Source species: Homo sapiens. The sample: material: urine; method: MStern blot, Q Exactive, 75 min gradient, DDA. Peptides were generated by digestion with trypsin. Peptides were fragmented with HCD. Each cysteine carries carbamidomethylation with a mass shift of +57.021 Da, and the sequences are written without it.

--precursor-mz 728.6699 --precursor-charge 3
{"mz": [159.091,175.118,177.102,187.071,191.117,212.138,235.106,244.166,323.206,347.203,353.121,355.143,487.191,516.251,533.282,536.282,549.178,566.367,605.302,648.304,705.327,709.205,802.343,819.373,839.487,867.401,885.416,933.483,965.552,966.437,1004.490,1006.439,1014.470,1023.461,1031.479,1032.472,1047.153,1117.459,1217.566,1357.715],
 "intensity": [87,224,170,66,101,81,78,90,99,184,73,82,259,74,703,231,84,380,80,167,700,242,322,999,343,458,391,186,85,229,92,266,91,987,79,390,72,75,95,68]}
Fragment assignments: 819.373: y7; 1023.461: y9; 533.282: y4; 705.327: y6; 867.401: b8-H2O; 885.416: b8; 1032.472: b9; 802.343: y7-NH3; 1006.439: y9-NH3; 487.191: internal HSFD; 536.282: b5; 966.437: y8; 175.118: y1; 347.203: y3; 648.304: y5; 1217.566: b11; 1014.470: b9-H2O; 159.091: immonium W; 605.302: b6-H2O; 235.106: internal SF; 516.251: y4-NH3; 187.071: b2
Interpretation: EGLVHSFDFQGFNGDWTAR selected as M+1
Confidence: very likely, 90%
Other candidates: none close
Monoisotopic mass: 2181.9868 Da; Source protein: Ammonium transporter Rh type C (RHCG, Q9UBD6); Organism: Homo sapiens; Observed mass: 2182.988 Da (M+1 peak)